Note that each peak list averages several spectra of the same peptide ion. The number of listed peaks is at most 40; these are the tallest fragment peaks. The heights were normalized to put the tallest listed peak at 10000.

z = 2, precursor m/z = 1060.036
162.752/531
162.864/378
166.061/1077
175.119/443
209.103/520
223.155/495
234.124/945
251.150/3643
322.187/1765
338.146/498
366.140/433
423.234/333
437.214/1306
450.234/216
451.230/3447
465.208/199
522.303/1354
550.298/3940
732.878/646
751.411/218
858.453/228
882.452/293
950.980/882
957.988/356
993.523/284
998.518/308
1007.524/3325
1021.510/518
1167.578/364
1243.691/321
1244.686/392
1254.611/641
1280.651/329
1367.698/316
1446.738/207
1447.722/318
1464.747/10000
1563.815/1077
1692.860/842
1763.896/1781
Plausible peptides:
* IHAEVPLSEMFGY(+57.02)ATQLR | strong
Elemental formula: C95H147N25O28S
Monoisotopic mass: 2118.0568 Da
Share of listed intensity explained: 40%
Bonds covered: 6 of 17
Source protein: Elongation factor G (fusA, P0A6M8)
Protein positions: 654-671
Labelled peaks:
175.119 → y1
223.155 → a2
251.150 → b2
322.187 → b3
338.146 → internal HAE
423.234 → a4
437.214 → internal HAEV
451.230 → b4
522.303 → a5
550.298 → b5
1254.611 → b11

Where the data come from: Source organism: Escherichia coli. Fragment ions were generated by HCD.